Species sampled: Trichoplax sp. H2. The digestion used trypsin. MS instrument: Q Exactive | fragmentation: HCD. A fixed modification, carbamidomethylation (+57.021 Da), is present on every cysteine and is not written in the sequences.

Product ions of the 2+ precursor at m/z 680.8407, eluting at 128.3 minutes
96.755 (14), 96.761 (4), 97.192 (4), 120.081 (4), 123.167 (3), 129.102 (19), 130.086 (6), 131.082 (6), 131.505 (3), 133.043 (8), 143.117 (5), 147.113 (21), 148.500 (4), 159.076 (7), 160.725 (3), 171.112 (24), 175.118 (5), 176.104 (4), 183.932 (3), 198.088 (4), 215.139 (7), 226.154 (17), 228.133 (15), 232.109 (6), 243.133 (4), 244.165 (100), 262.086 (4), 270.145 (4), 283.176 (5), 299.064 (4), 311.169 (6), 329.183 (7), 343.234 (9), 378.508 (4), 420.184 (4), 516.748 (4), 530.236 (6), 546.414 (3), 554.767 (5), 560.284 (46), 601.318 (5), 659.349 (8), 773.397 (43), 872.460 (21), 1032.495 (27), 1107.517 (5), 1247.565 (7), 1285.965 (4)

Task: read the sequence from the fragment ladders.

Precursor record: m/z 680.8407 | charge 2+ | neutral mass 1359.667 Da.

y ladder from the C-terminus, baseline water + proton = 19.018:
y1 147.113: +128.095 = K
y2 244.165: +97.052 = P
y3 343.234: +99.069 = V
y5 560.284: +217.050 = a gap (could be C(+57.02) + G, in either order)
y6 659.349: +99.065 = V
y7 773.397: +114.048 = N
y8 872.460: +99.063 = V
y9 1032.495: +160.035 = C(+57.02)
Subtracting the last y ion from MH+: 328.18 = a stretch of undetermined residues

Starting from a proton (1.007), the b series reads from the N-terminus:
b2 171.112: +170.105 = a gap (could be A + V, or G + L/I, in either order)
b3 228.133: +57.021 = G
b4 329.183: +101.050 = T

These steps get as far as {170.105}GTCVNV{217.050}VPK, leaving the gaps open.

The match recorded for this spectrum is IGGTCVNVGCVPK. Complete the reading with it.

IG weighs 170.106, for the gap of 170.105.
GC(+57.02) weighs 217.052, for the gap of 217.050.
Calculated mass 1359.664 Da; observed 1359.667 Da.

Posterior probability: 99%
Explained peaks:
129.102,y1-H2O
130.086,y1-NH3
131.082,internal-GT-CO
133.043,imm. C(cam)
143.117,a2
147.113,y1
159.076,internal-GT
171.112,b2
226.154,y2-H2O
228.133,b3
244.165,y2
262.086,internal-TC
311.169,b4-H2O
329.183,b4
343.234,y3
516.748,y9 2+
560.284,y5
659.349,y6
773.397,y7
872.460,y8
1032.495,y9
1247.565,y12